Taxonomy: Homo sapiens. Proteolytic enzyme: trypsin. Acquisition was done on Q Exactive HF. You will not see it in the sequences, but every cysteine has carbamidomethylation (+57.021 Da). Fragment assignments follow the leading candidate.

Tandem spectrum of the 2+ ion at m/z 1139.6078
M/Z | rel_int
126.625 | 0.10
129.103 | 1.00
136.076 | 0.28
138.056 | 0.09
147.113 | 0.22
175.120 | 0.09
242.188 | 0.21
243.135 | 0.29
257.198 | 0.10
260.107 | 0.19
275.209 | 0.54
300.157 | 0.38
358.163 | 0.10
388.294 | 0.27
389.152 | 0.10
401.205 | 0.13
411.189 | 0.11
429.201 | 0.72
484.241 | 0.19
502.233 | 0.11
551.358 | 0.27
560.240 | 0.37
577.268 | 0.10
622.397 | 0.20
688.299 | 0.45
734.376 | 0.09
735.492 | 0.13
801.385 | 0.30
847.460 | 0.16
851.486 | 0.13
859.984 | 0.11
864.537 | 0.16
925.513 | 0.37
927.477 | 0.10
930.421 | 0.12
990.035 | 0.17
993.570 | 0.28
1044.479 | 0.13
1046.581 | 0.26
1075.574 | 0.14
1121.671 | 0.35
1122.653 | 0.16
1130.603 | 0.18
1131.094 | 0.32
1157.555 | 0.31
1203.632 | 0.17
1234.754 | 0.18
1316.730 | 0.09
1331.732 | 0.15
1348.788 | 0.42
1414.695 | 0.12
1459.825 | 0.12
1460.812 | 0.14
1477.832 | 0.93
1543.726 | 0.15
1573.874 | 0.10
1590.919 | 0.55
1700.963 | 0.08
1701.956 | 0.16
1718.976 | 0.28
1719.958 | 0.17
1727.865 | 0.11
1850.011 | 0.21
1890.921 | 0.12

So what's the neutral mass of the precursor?
By the relation M = (m/z − 1.00728) × 2, M is 2277.201 Da.

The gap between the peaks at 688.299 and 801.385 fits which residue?
The spacing of 113.086 matches leucine or isoleucine (L/I), whose residue mass is 113.084.

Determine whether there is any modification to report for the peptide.
No.

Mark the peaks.
y1 +K at 147.113, y2 +K at 275.209, y3 +L at 388.294, y4 +Y at 551.358, y5 +A at 622.397, y8 +EEL at 993.570, y9 +K at 1121.671, y10 +L at 1234.754, y11 +N at 1348.788, y12 +E at 1477.832, y13 +I at 1590.919, y14 +Q at 1718.976, y14++ at 859.984, y15 +M at 1850.011, y15++ at 925.513, y16++ +E at 990.035, y17++ +L at 1046.581, b3 +ADL at 300.157, b4 +E at 429.201, b5 +M at 560.240, b6 +Q at 688.299, b7 +I at 801.385, b8 +E at 930.421, b9 +N at 1044.479, b10 +L at 1157.555, b12 +KE at 1414.695, b13 +E at 1543.726, b15 +LA at 1727.865, b16 +Y at 1890.921, y1-H2O at 129.103, y2-H2O at 257.198, y12-H2O at 1459.825, y12-NH3 at 1460.812, y13-NH3 at 1573.874, y14-H2O at 1700.963, y14-NH3 at 1701.956, y14-NH3++ at 851.486, b4-H2O at 411.189, a4 at 401.205, prec-H2O++ at 1130.603, prec-NH3++ at 1131.094, int LK at 242.188, int LE at 243.135, int MQ at 260.107, int DLE at 358.163, int EMQ at 389.152, int LEMQ at 502.233, Imm-Y at 136.076

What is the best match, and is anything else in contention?
ADLEMQIENLKEELAYLKK, confident

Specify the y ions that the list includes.
y1, y2, y3, y4, y5, y8, y9, y10, y11, y12, y13, y14, y15, y16 and y17.

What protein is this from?
Keratin, type I cytoskeletal 17 (KRT17, Q04695), residues 202 to 220.